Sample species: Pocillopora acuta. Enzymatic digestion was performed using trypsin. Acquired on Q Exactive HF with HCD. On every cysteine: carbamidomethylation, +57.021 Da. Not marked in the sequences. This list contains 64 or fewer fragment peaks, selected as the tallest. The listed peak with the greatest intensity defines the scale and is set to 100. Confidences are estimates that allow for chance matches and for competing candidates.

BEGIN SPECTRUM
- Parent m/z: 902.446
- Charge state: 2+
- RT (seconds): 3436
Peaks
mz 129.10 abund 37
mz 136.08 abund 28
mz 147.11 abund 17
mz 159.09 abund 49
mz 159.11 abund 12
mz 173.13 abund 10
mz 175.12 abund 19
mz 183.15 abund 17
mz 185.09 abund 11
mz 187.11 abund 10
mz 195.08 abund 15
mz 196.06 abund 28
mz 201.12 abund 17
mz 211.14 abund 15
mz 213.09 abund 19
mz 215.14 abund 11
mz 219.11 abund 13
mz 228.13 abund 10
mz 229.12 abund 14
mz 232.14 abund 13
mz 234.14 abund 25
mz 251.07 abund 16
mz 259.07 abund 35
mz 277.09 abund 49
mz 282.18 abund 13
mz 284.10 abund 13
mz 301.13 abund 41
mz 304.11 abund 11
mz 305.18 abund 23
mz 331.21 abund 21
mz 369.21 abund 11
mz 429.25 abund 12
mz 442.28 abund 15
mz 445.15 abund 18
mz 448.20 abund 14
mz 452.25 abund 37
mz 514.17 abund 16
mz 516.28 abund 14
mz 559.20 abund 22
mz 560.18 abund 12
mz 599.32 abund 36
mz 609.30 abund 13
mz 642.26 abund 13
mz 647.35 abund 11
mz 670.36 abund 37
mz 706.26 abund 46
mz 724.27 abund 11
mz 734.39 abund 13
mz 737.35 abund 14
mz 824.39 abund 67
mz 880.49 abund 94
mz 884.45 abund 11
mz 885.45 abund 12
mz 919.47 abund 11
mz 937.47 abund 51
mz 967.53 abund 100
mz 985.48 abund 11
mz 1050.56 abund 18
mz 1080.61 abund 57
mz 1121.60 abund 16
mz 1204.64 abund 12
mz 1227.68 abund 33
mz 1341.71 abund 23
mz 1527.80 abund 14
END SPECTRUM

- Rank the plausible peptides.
  * EM(ox)WNFLSPIAFFASK: 99%

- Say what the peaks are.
  129.10: y1-H2O, 147.11: y1, 159.09: W immonium, 173.13: LS-CO internal, 183.15: PI-CO internal, 185.09: SP internal, 201.12: LS internal, 211.14: PI internal, 213.09: b2-CH4SO, 219.11: AF internal, 234.14: y2, 259.07: b2-H2O, 277.09: b2, 282.18: PIA internal, 301.13: WN internal, 305.18: y3, 369.21: SPIA internal, 429.25: PIAF internal, 445.15: b3-H2O, 448.20: WNF internal, 452.25: y4, 559.20: b4-H2O, 560.18: b4-NH3, 599.32: y5, 647.35: PIAFFA internal, 670.36: y6, 706.26: b5-H2O, 880.49: y8, 967.53: y9, 1080.61: y10, 1227.68: y11, 1341.71: y12, 1527.80: y13
Further peaks fit a co-eluting peptide: SVGADNYDAMLDSVM(ox)ALISQYDVGR [z=3] - 175.12: y1, 187.11: b2, 232.14: y2, 331.21: y3, 609.30: y5, 824.39: y7, 937.47: y8, 1050.56: y9, 1121.60: y10